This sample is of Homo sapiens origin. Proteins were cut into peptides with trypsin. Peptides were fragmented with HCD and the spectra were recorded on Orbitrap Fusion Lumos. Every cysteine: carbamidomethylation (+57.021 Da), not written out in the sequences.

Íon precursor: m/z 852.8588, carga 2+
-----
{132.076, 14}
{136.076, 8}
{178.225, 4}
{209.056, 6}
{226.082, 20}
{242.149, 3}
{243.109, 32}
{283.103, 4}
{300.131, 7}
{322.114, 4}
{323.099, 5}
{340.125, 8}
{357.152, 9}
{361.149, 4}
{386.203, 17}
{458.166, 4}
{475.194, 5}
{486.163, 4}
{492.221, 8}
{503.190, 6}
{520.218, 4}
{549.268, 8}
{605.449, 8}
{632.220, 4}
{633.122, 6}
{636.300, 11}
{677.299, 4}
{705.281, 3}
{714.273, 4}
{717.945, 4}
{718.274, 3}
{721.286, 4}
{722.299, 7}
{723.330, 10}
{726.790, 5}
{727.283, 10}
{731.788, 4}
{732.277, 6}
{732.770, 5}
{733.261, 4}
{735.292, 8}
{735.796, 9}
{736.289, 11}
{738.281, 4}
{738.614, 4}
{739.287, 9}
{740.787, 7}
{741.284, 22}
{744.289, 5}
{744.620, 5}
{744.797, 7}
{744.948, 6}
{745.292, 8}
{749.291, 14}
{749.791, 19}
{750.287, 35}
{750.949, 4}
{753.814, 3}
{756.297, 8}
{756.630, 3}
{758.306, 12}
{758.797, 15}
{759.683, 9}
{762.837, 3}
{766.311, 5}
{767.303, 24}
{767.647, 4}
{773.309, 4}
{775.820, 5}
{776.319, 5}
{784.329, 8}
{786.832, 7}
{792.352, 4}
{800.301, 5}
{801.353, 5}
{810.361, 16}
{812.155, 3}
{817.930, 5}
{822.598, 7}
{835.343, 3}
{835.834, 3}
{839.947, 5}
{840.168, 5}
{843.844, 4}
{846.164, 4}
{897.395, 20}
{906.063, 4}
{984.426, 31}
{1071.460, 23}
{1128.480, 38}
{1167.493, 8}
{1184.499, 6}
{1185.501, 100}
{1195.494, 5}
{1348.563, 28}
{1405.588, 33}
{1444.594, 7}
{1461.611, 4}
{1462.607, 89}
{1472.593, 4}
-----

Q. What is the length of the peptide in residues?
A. 18 residues.

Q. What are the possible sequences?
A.
1. NQGGYGGSSSSSSYGSGR(+10) | 99%

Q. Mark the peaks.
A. y13 1185.501, y16 1462.607, y12 1128.480, y15 1405.588, b2 243.109, y10 984.426, y14 1348.563, y11 1071.460, y9 897.395, b2-NH3 226.082, y4 386.203, y8 810.361, y6 636.300, y7 723.330, b4 357.152, immonium Y 136.076, a5 492.221, y13-H2O 1167.493, b4-NH3 340.125, y5 549.268, b3 300.131, y16-H2O 1444.594, y17-H2O++ 786.832, b5-NH3 503.190, b3-NH3 283.103, b8 721.286, b5 520.218, y8-H2O 792.352, y2 242.149

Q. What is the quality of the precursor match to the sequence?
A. Calculated m/z: 852.8578; error: +1.1 ppm.

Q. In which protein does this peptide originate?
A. Heterogeneous nuclear ribonucleoprotein A1 (HNRNPA1, P09651), residues 353 to 370 (other genes whose proteins hold it: 1).

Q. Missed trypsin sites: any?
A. Zero.